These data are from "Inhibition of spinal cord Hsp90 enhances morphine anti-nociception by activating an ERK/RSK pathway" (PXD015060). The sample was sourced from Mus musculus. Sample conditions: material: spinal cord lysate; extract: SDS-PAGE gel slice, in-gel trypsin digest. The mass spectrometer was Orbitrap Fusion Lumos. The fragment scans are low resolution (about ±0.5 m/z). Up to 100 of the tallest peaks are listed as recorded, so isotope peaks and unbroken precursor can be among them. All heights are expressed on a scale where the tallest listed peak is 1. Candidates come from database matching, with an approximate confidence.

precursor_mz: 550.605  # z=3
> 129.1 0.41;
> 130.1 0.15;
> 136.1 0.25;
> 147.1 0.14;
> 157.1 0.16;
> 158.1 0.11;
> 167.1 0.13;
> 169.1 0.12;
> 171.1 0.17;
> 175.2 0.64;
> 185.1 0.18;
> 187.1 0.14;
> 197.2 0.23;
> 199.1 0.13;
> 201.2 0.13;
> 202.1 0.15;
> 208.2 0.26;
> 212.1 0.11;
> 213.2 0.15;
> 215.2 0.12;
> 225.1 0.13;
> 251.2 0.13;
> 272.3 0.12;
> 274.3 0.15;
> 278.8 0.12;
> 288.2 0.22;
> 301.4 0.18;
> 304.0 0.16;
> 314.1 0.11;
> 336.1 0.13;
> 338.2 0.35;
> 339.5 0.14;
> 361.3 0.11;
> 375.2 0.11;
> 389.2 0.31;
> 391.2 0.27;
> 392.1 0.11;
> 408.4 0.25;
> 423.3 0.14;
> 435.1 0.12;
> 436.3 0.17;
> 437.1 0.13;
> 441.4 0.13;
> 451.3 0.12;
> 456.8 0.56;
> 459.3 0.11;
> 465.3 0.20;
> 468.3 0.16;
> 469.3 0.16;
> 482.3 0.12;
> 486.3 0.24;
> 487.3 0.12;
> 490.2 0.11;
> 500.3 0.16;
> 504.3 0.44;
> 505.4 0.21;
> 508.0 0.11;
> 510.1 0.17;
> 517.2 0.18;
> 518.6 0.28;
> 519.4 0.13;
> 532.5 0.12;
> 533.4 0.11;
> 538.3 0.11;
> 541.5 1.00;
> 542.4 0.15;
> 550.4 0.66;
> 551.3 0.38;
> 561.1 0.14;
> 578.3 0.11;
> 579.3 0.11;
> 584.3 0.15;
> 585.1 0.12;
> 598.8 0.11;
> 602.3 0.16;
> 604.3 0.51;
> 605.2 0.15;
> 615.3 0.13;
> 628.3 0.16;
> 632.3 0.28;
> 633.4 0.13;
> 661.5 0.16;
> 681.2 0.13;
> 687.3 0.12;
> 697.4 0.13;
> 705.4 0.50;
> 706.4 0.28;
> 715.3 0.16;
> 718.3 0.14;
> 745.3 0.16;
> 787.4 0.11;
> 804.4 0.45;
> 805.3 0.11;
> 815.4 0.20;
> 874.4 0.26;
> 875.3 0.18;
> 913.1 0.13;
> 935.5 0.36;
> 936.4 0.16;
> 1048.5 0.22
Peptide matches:
1) M[Oxidation]TESHLMVTSQTLR: 99%
Formula: C67H116N20O24S2 | Calculated mass: 1648.7913 Da | Bond coverage: 9 of 13 | Taxon: Mus musculus | Precursor neutral mass: 1648.793 Da | Residues whose order the peaks leave open: M1-H5
Ion assignments: 175.2: y(1), 604.3: y(5), 705.4: y(6), 804.4: y(7), 935.5: y(8), 389.2: y(3), 706.4: y(6) isotope, 288.2: y(2), 1048.5: y(9), 517.2: y(4), 157.1: y(1)-H2O, 602.3: b(5), 468.3: y(8)(2+), 715.3: b(6), 936.4: y(8) isotope, 605.2: y(5) isotope, 805.3: y(7) isotope